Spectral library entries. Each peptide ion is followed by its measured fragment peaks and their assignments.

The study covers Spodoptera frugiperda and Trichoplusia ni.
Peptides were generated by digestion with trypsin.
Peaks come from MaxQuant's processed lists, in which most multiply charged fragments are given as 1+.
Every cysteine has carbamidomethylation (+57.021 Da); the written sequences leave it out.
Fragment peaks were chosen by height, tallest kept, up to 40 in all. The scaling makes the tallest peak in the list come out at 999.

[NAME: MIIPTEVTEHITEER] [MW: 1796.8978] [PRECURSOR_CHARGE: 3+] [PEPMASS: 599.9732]
Mass  abundance  annotation
1440.698  999  y12
217.137  616  a2
1014.484  430  y8
245.132  378  b2
784.399  204  y6
480.903  151  y12(3+)
172.116  129
777.397  116  y13(2+)
958.523  108
647.330  100  y5
1353.615  88
178.209  78
328.152  74  int. PTE
672.324  73  y11(2+)
913.439  68  y7
136.076  65
1242.610  64  y10
534.253  63  y4
171.113  59  int. PT-CO
1343.641  57  y11
120.081  55
557.282  55  y9(2+)
304.161  53  y2
427.224  52
712.350  49  y12-NH3(2+)
934.463  49
550.784  47
713.418  44
714.410  43
199.108  41  int. PT
175.120  41  y1
612.793  41  y10-H2O(2+)
621.801  41  y10(2+)
277.117  40
1650.004  38
864.369  38
668.819  37
301.071  36
197.128  35
433.200  35  y3
How sure: very high, 99%

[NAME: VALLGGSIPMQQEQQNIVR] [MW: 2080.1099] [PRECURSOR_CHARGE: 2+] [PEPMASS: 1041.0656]
Mass  abundance  annotation
1370.685  999  y11
1684.843  176  y15
284.197  96  b3
1182.628  93
1483.773  66  y12
1627.831  62  y14
487.263  60
1295.705  58
1353.665  51  y11-NH3
580.343  49  b7-H2O
1570.796  47  y13
171.113  45  b2
1014.535  43  y8
910.512  41
1142.588  37  y9
1125.587  36
353.220  33
685.849  29  y11(2+)
757.433  27  y6
1686.837  27
886.480  20  y7
239.175  20
466.302  20
297.155  19
686.340  18
1273.634  16  y10
467.262  16
175.119  16  y1
1465.811  16
598.355  16  b7
501.316  16  y4
315.165  15  int. LGGS
397.281  15  b4
410.241  14
178.235  14
1798.940  14
693.429  13  b8-H2O
341.219  13  int. LLGG
523.324  12
629.373  12  y5
How sure: very high, 99%

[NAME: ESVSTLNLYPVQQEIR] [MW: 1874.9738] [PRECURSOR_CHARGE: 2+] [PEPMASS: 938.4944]
Mass  abundance  annotation
869.486  999  y7
1032.548  582  y8
1259.675  494  y10
1145.631  234  y9
1372.762  201  y11
298.141  76  b3-H2O
468.208  38
1560.835  37  y13
288.204  36  y2
1473.808  33  y12
852.466  32  y7-NH3
673.365  32  y5
450.198  32
327.203  30
1325.640  29
844.455  27
175.119  26  y1
772.435  25  y6
903.995  20
846.477  20
187.108  20  int. SV
494.958  19
228.132  15
145.706  14
How sure: very high, 99%

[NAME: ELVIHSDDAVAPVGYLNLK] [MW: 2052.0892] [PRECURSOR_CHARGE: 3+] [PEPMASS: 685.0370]
Mass  abundance  annotation
903.531  999  y8
980.470  669  b9
707.410  456  y6
1079.537  245  b10
806.480  221  y7
962.459  166  b9-H2O
1368.792  163
909.433  149  b8
974.569  133  y9
169.134  130  int. PV-CO
1150.576  121  b11
359.028  118
891.420  109  b8-H2O
430.090  92
1051.533  73
429.089  71
197.129  65  int. PV
1061.526  63  b10-H2O
592.350  61  b5
356.071  58
374.240  56  y3
355.070  55
650.387  52  y5
952.468  51
487.324  50  y4
526.189  42
657.302  42
639.278  40
417.216  40  int. PVGY
738.344  39
757.431  37
1132.560  37  b11-H2O
644.338  36  int. PVGYLN
625.258  33
147.113  32  y1
867.385  31
487.786  31  y9(2+)
455.156  30  int. HSDD
667.288  29
886.502  28  y8-NH3
How sure: very high, 99%